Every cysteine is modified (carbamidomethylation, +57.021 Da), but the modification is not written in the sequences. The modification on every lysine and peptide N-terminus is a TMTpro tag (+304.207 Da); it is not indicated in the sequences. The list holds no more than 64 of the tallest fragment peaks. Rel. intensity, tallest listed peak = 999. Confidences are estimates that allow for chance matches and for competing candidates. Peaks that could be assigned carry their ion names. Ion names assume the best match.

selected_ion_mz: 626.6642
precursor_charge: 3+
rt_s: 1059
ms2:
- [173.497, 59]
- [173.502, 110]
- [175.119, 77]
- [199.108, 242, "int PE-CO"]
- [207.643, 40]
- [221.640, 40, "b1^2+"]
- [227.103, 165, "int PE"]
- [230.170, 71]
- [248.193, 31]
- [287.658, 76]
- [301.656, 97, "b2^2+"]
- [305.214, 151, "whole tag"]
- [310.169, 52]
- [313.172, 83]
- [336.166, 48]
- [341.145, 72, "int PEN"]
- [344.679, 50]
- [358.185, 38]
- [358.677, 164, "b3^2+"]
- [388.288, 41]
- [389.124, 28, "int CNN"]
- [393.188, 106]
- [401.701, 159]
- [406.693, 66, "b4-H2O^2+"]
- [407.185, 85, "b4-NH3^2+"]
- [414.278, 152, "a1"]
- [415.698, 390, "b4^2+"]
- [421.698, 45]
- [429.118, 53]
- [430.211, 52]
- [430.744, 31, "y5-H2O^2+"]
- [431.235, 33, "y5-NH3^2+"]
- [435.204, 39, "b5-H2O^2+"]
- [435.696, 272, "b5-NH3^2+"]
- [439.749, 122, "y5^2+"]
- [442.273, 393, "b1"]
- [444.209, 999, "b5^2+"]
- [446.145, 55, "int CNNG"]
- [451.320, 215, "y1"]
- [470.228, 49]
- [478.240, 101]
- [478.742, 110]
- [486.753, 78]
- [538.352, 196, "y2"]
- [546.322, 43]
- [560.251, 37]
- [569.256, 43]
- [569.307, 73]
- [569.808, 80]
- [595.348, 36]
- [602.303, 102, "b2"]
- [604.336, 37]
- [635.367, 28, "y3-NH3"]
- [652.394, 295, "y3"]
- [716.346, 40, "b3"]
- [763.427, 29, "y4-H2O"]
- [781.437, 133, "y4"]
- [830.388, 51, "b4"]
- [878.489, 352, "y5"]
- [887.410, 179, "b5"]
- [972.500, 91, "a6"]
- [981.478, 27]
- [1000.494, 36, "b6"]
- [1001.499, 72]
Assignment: HCNNGIPENSK, near certain
Molecular formula: C66[13C]14H130N20[15N]4O25S
Bonds covered: 10 of 10
Taxon: Rattus norvegicus
Observed mass: 1876.971 Da
Stretches of unproven order: none

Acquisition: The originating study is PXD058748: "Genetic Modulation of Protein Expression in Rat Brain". The sample is from Rattus norvegicus. Recorded for this sample: material: whole brain. Protease used: trypsin. For these measurements the instrument was Orbitrap Fusion and fragmentation was done by HCD.